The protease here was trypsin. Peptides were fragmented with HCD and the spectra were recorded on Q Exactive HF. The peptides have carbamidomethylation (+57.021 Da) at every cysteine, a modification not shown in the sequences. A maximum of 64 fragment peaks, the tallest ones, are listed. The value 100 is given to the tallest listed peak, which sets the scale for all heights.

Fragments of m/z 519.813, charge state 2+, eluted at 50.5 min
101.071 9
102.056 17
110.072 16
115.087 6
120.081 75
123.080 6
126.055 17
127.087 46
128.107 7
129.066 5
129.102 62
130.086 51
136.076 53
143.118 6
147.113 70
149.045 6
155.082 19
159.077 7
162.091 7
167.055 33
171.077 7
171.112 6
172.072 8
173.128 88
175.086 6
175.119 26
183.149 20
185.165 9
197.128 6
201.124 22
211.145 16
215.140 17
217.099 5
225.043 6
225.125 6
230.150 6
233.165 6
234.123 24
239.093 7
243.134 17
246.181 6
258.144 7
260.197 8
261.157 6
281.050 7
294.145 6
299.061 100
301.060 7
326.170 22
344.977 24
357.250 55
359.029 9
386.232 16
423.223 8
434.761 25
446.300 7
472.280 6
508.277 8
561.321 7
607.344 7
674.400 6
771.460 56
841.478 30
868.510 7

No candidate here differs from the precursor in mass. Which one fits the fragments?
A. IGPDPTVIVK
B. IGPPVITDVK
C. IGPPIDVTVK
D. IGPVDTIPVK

C.

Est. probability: 99%
Ions assigned: 129.10 -> y1-H2O; 130.09 -> y1-NH3; 143.12 -> a2; 147.11 -> y1; 171.11 -> b2; 246.18 -> y2; 326.17 -> internal PID; 386.23 -> y7++; 423.22 -> internal PPID; 434.76 -> y8++; 446.30 -> y4; 561.32 -> y5; 674.40 -> y6; 771.46 -> y7; 868.51 -> y8